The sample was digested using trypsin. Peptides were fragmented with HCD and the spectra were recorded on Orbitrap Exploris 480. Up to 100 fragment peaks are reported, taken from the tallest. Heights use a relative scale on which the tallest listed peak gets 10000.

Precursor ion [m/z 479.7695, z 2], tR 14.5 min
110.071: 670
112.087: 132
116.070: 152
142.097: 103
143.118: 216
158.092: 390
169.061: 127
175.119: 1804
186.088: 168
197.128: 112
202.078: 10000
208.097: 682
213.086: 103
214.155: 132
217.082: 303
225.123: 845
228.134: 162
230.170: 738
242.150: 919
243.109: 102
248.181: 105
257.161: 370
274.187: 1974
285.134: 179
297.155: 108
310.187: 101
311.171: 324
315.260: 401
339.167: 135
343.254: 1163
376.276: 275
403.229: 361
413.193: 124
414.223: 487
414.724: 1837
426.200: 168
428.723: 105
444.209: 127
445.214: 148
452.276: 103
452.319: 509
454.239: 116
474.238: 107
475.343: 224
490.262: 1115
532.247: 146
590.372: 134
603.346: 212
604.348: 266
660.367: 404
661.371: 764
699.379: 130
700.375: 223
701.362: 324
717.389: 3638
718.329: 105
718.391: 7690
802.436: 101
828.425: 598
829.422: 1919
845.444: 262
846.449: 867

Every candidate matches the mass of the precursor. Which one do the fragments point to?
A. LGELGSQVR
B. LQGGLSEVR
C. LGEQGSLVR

Option B: LQGGLSEVR. Matched b and y fragment ions: 3 for A, 9 for B and 3 for C.

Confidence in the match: confident
Peak assignments:
| m/z | ion |
|---|---|
| 112.09 | imm. R-NH3 |
| 158.09 | y1-NH3 |
| 175.12 | y1 |
| 214.16 | a2 |
| 225.12 | b2-NH3 |
| 228.13 | internal GGL |
| 242.15 | b2 |
| 243.11 | internal QGG |
| 257.16 | y2-NH3 |
| 274.19 | y2 |
| 339.17 | b4-NH3 |
| 403.23 | y3 |
| 414.22 | y8-H2O²⁺ |
| 490.26 | y4 |
| 603.35 | y5 |
| 660.37 | y6 |
| 699.38 | y7-H2O |
| 717.39 | y7 |
| 828.43 | y8-NH3 |
| 845.44 | y8 |